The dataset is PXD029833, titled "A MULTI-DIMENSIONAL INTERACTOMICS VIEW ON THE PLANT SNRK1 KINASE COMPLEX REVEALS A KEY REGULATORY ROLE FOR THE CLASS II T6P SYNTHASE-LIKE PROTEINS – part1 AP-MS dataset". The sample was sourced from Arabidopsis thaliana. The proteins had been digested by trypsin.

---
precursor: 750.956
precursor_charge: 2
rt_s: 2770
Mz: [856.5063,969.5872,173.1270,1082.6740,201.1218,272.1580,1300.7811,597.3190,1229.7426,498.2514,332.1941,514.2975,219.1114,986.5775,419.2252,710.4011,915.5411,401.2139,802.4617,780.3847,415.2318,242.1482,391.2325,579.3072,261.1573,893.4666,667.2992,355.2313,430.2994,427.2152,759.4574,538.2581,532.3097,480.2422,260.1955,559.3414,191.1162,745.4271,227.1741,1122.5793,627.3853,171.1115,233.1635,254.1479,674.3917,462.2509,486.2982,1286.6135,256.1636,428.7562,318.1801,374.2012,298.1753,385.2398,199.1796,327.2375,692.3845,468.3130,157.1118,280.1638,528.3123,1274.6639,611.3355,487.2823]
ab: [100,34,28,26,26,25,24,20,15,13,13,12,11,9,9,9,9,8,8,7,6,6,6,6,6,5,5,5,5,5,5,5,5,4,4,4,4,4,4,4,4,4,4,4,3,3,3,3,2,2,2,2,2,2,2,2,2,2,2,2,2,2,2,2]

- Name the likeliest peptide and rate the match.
  TVAFLLPSIEAVIK (near certain, 99%)

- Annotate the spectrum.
  int. VA 171.1115; a2 173.1270; int. AF-CO 191.1162; int. LL-CO 199.1796; b2 201.1218; int. AF 219.1114; int. LL 227.1741; int. FL-CO 233.1635; b3-H2O 254.1479; y2 260.1955; int. FL 261.1573; b3 272.1580; int. LPS-H2O 280.1638; int. LPS 298.1753; int. VAF 318.1801; int. AFL 332.1941; a4 391.2325; b4-H2O 401.2139; b4 419.2252; int. PSIE 427.2152; y8 2+ 428.7562; y4 430.2994; int. PSIEA 498.2514; b5-H2O 514.2975; b5 532.3097; y5 559.3414; int. PSIEAV 597.3190; b6-H2O 627.3853; y7 759.4574; y8 856.5063; y9 969.5872; y10 1082.6740; y11 1229.7426; y12 1300.7811
Apparently also in the isolation window: VGINMAIAAVVSDLK (2+, m/z 750.93): y4 462.2509; y8 802.4617; y9 915.5411; y10 986.5775